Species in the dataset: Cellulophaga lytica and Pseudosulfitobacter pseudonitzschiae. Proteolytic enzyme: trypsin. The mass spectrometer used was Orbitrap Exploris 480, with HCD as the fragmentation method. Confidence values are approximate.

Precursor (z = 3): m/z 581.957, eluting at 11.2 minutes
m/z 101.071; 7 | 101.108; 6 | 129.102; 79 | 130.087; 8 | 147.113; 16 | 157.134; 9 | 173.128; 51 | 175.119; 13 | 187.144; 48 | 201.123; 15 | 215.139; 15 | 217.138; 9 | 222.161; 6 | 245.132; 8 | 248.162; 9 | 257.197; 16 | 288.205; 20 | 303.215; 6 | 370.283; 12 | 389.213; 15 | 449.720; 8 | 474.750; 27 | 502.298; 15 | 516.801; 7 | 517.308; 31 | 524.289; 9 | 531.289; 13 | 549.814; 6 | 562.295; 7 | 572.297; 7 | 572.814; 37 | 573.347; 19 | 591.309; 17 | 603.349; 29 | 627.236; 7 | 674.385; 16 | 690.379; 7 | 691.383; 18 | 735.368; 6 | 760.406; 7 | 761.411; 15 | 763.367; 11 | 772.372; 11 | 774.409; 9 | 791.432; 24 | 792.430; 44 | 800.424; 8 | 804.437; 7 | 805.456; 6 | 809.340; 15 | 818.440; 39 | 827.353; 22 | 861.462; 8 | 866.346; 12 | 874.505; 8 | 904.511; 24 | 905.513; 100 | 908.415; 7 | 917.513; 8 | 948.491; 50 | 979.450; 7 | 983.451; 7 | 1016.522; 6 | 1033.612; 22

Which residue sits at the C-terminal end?
K, that is, lysine.

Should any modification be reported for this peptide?
Negative.

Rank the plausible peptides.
{"TVEGHTDSVGSATLNQK": "99%"}

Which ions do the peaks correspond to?
147.11 = y1+, 389.21 = y3+, 502.30 = y4+, 603.35 = y5+, 674.39 = y6+, 761.41 = y7+, 818.44 = y8+, 917.51 = y9+, 772.37 = y15++, 201.12 = b2+, 827.35 = b8+, 983.45 = b10+, 129.10 = y1-H2O+, 130.09 = y1-NH3+, 800.42 = y8-H2O+, 763.37 = y15-H2O++, 809.34 = b8-H2O+, 908.42 = b9-H2O+, 173.13 = a2+, 101.07 = immonium Q, 101.11 = immonium K

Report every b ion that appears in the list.
b2, b8 and b10.

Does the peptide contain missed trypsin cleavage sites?
Missed sites: 0.

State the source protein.
OmpA/MotB domain protein (Celly_1243, F0RGP2, Cellulophaga lytica), residues 381 to 397.